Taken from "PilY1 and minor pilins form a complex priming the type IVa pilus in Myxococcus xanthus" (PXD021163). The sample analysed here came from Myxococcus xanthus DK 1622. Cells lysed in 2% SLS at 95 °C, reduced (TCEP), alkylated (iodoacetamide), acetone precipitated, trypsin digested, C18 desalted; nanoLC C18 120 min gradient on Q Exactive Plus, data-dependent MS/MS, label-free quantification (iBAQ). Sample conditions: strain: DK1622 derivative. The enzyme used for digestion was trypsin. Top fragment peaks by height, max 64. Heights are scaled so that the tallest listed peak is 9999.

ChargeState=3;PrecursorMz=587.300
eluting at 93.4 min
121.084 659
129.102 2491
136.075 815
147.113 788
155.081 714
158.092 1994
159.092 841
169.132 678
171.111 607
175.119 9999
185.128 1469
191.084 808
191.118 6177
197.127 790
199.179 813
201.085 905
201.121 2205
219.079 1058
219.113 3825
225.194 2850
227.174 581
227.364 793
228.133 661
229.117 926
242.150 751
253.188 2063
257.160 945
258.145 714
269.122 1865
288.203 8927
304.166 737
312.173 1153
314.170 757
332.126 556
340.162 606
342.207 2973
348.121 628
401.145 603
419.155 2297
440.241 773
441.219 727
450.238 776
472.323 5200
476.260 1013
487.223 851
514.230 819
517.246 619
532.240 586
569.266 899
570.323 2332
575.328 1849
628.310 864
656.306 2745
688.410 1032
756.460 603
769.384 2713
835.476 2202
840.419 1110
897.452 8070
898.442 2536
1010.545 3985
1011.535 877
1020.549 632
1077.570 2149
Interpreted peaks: 158.092 [y1-NH3], 175.119 [y1], 191.118 [a2], 219.113 [b2], 242.150 [int. LGA], 312.173 [y2], 314.170 [int. EAL], 332.126 [int. MEA], 348.121 [int. SME], 419.155 [int. ASME], 441.219 [y3], 656.306 [y5], 769.384 [y6], 840.419 [y7], 897.452 [y8], 1010.545 [y9]
Candidate sequences:
1. FASMEALLGALSQEHR, probability 0.99
Formula: C76H122N22O24S
Calculated monoisotopic mass: 1758.8723 Da
Share of listed intensity explained: 41%
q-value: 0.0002
Protein match: Serine/threonine kinase family protein (MXAN_0117, Q1DG23)
Precursor neutral mass: 1758.878 Da
Residues the ladder does not order: F1-A2, S3-L7, S12-Q13